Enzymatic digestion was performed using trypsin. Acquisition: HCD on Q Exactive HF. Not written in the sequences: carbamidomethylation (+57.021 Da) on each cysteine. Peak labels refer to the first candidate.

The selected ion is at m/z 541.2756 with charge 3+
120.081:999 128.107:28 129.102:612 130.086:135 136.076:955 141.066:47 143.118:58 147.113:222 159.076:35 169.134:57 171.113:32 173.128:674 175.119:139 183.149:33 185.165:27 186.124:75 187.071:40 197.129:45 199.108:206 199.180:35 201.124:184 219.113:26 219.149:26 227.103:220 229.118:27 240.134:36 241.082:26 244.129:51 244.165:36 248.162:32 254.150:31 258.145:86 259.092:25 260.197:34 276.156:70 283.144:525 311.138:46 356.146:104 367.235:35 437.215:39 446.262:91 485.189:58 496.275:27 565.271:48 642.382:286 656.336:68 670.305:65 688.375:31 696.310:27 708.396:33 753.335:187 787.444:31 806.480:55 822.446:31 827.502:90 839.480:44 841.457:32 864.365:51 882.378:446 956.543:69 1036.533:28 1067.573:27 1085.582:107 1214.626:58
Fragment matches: 147.113 [y1 +K], 276.156 [y2 +E], 446.262 [y4 +GI], 642.382 [y6 +PV], 827.502 [y8 +GK], 956.543 [y9 +E], 1085.582 [y10 +E], 1214.626 [y11 +E], 656.336 [y12(2+) +P], 311.138 [b2 +FY], 129.102 [y1-18], 130.086 [y1-17], 258.145 [y2-18], 1067.573 [y10-18], 283.144 [a2], 143.118 [int(GI-28)], 159.076 [int(EG-28)], 169.134 [int(PV-28)], 171.113 [int(GI)], 186.124 [int(GK)], 187.071 [int(EG)], 197.129 [int(PV)], 199.108 [int(PE-28)], 227.103 [int(PE)], 241.082 [int(EE-18)], 254.150 [int(PVG)], 259.092 [int(EE)], 356.146 [int(PEE)], 367.235 [int(PVGI)], 485.189 [int(PEEE)], 496.275 [int(PVGIE)], 670.305 [int(PEEEGK)], 120.081 [F immonium], 136.076 [Y immonium]
Candidate sequences:
#1 FYPEEEGKPVGIEK (confidence 99%)
Modifications: none | Elemental formula: C75H112N16O24 | Monoisotopic mass: 1620.8035 Da | Matched intensity: 69% | Bond coverage: 9 of 13 | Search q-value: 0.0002 | Neutral mass: 1620.805 Da